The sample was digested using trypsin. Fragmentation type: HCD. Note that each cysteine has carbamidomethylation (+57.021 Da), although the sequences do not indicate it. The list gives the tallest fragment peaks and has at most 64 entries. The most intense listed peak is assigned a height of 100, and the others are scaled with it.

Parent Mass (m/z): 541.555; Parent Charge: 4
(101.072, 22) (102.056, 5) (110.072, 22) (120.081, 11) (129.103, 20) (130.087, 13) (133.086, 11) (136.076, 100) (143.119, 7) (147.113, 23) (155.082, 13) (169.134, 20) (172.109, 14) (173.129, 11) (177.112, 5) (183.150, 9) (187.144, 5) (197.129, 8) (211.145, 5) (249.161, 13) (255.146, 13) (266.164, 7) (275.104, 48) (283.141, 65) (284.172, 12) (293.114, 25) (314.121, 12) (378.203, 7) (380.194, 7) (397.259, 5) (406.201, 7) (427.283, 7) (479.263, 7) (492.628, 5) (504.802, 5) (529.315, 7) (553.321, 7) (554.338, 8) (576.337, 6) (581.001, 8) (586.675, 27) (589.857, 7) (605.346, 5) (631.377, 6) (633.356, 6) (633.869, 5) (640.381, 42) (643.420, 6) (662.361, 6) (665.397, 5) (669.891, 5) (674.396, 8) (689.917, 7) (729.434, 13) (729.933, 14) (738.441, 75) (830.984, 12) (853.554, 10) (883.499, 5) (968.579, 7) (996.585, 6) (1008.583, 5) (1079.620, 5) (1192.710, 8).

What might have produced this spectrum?
(+42.01)-SYIPGQPVTAVVQRVEIHK
Match confidence: 99%
Alternatives: none close

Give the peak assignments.
y1 = 147.11, y2 = 284.17, y3 = 397.26, y8(2+) = 504.80, y9(2+) = 554.34, y10(2+) = 589.86, y11(2+) = 640.38, y12(2+) = 689.92, y13(2+) = 738.44, y13(3+) = 492.63, y15(2+) = 830.98, y16(3+) = 586.68, b2 = 293.11, b3 = 406.20, y1-H2O = 129.10, y1-NH3 = 130.09, y2-H2O = 266.16, y11-H2O(2+) = 631.38, y13-H2O(2+) = 729.43, y13-NH3(2+) = 729.93, b2-H2O = 275.10, a1 = 102.06, a3 = 378.20, PG internal = 155.08, PV-CO internal = 169.13, IP-CO internal = 183.15, PV internal = 197.13, IP internal = 211.15, PGQ internal = 283.14, EIH internal = 380.19, VEIH internal = 479.26, Imm-Q = 101.07, Imm-H = 110.07, Imm-Y = 136.08

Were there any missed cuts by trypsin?
1, located after R14.

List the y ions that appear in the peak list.
y1, y2, y3, y8, y9, y10, y11, y12, y13, y15 and y16.

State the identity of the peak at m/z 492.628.
What appears at m/z 492.628 is y13(3+), namely the last 13 residues (PVTAVVQRVEIHK), charge 3+.

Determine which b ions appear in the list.
b2 and b3.